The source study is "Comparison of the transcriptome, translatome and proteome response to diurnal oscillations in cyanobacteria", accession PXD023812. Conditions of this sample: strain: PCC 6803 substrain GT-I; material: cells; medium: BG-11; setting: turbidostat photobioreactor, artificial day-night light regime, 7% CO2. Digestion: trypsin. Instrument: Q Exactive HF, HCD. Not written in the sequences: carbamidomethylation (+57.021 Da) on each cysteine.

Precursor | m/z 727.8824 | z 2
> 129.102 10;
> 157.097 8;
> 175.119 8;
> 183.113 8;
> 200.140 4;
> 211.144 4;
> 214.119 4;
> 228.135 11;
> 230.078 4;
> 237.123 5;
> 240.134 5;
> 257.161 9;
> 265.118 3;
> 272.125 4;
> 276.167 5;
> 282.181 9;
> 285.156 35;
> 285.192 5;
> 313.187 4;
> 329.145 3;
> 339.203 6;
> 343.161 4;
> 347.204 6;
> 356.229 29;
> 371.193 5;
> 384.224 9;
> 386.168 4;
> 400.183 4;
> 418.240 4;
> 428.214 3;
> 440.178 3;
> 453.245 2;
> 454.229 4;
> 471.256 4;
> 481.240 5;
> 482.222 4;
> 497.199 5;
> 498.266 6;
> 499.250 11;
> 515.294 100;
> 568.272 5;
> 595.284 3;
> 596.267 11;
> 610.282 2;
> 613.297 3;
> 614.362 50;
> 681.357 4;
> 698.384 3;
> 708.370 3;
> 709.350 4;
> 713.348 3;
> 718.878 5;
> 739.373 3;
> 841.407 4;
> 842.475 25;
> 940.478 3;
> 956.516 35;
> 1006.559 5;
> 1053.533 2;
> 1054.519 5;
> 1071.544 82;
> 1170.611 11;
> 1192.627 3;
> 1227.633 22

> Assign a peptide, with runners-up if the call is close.
AGVGVDNIDVPAATR (confident)

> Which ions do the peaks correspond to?
internal-GV-CO 129.102; internal-GV 157.097; y1 175.119; a3 200.140; internal-GVG 214.119; b3 228.135; internal-DN 230.078; internal-PAA 240.134; a4 257.161; internal-GVD 272.125; y2 276.167; b4 285.156; internal-GVGV 313.187; internal-VDN 329.145; internal-VPAA 339.203; internal-DNI 343.161; y3 347.204; a5 356.229; internal-VGVD 371.193; b5 384.224; internal-GVDN 386.168; y4 418.240; a6 471.256; b6-H2O 481.240; y5-NH3 498.266; b6 499.250; y5 515.294; b7-H2O 595.284; b7-NH3 596.267; b7 613.297; y6 614.362; b8-H2O 708.370; b8-NH3 709.350; prec-H2O++ 718.878; b9 841.407; y8 842.475; b10 940.478; y9 956.516; y10-H2O 1053.533; y10-NH3 1054.519; y10 1071.544; y11 1170.611; y12 1227.633

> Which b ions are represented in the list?
b3, b4, b5, b6, b7, b9 and b10.

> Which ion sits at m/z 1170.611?
The signal at m/z 1170.611 is annotated y11: the last 11 residues (VDNIDVPAATR), charge 1+.